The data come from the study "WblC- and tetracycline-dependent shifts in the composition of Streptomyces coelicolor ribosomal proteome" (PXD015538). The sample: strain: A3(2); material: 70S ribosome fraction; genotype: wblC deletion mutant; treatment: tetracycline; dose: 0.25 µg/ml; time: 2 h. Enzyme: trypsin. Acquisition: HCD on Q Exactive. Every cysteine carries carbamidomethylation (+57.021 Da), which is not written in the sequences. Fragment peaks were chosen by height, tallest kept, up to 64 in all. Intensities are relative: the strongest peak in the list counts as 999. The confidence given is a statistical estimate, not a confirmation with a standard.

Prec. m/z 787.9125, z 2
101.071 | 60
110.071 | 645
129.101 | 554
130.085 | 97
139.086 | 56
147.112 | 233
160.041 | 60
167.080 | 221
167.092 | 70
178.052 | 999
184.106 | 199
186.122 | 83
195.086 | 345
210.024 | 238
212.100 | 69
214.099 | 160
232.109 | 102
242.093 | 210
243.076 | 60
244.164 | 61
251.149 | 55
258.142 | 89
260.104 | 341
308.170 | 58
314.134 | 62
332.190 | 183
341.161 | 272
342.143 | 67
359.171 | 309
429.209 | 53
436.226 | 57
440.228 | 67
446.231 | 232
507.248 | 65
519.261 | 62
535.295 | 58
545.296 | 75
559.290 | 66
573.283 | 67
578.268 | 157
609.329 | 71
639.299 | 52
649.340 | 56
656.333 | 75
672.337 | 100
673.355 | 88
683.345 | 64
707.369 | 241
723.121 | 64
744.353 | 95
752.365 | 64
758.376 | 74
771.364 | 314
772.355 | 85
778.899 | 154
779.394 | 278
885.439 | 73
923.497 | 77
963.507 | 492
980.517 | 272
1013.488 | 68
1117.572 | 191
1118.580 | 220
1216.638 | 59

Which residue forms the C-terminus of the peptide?
Lysine [K].

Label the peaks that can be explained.
147.11,y1
332.19,y3
446.23,y4
545.30,y5
673.36,y6
923.50,y8
980.52,y9
1117.57,y10
559.29,y10²⁺
1216.64,y11
260.10,b2
359.17,b3
129.10,y1-H2O
130.09,y1-NH3
258.14,y2-NH3
429.21,y4-NH3
656.33,y6-NH3
242.09,b2-H2O
243.08,b2-NH3
341.16,b3-H2O
342.14,b3-NH3
440.23,b4-H2O
578.27,b5-NH3
771.36,b7-H2O
1013.49,b9-NH3
507.25,b9-NH3²⁺
101.07,a1
232.11,a2
778.90,p-H2O²⁺
779.39,p-NH3²⁺
167.09,internal-HG-CO
195.09,internal-HG
251.15,internal-HI
308.17,internal-GHI
436.23,internal-GHIQ
110.07,H immonium
1118.58,y10 M+1

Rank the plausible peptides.
QMVVHGHIQVNGQK
ID confidence: near certain, 99%

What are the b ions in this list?
b2 and b3.

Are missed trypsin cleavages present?
Missed sites: 0.

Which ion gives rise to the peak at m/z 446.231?
Assignment for m/z 446.231: y4, i.e. the last 4 residues (NGQK), charge 1+.